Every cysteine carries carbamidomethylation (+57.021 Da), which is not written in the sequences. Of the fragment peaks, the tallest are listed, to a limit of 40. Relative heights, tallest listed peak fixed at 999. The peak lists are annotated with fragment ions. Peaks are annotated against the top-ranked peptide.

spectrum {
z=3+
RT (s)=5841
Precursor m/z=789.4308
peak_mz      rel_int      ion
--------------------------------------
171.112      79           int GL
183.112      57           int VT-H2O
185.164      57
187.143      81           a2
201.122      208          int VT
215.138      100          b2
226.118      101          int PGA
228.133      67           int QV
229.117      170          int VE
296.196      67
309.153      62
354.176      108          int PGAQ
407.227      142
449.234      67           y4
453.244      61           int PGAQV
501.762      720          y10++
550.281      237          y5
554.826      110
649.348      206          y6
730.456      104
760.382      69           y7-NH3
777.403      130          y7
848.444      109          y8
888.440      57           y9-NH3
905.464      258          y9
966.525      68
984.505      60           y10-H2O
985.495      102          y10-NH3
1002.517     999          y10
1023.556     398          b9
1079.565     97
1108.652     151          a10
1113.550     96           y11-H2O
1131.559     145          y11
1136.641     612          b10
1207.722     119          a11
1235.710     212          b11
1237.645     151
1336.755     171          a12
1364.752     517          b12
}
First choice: LTFVRVYSGLVEPGAQVTNSTK
Match confidence: near certain, 99%
PTMs: none
Formula: C106H172N28O33
Precursor mass error: +2.7 ppm
Matched intensity: 88%
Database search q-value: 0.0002
Observed mass: 2365.271 Da
Stretches of unproven order: L1-T2, F3-G9, N19-K22

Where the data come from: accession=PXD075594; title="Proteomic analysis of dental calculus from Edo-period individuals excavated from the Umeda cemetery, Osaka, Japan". The digest was prepared with trypsin. Instrument = Q Exactive Plus; fragmentation = HCD.